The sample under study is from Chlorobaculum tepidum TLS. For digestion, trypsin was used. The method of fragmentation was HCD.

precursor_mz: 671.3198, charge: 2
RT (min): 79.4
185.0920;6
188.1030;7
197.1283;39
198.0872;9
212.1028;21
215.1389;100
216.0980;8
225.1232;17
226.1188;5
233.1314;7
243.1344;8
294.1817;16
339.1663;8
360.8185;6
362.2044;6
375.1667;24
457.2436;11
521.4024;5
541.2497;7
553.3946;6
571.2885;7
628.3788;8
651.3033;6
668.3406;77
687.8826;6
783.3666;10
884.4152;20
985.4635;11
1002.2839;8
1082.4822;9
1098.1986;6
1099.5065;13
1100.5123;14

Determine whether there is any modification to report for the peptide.
No modification to report.

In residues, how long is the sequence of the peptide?
11 residues long.

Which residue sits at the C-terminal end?
Residue: lysine (K).

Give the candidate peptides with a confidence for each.
EINTTDPNYFK (prob. 99%)

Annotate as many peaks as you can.
NT-CO internal (188.10); NT-H2O internal (198.09); PN internal (212.10); a2 (215.14); NT internal (216.10); b2-H2O (225.12); b2 (243.13); y2 (294.18); b3-H2O (339.17); PNY internal (375.17); y3 (457.24); y9-H2O++ (541.25); y4 (571.29); y5 (668.34); y6 (783.37); y7 (884.42); y8 (985.46); y9-NH3 (1082.48); y9 (1099.51); y9 isotope (1100.51)

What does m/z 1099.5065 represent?
The identity of the m/z 1099.5065 peak is y9: the last 9 residues (NTTDPNYFK), charge 1+.

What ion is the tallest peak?
m/z 215.1389 is identified as a2, representing the first 2 residues (EI), charge 1+, minus CO.

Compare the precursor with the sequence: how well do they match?
Calculation gives m/z 671.3197, hence an error of +0.1 ppm.

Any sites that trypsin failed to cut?
No site was missed.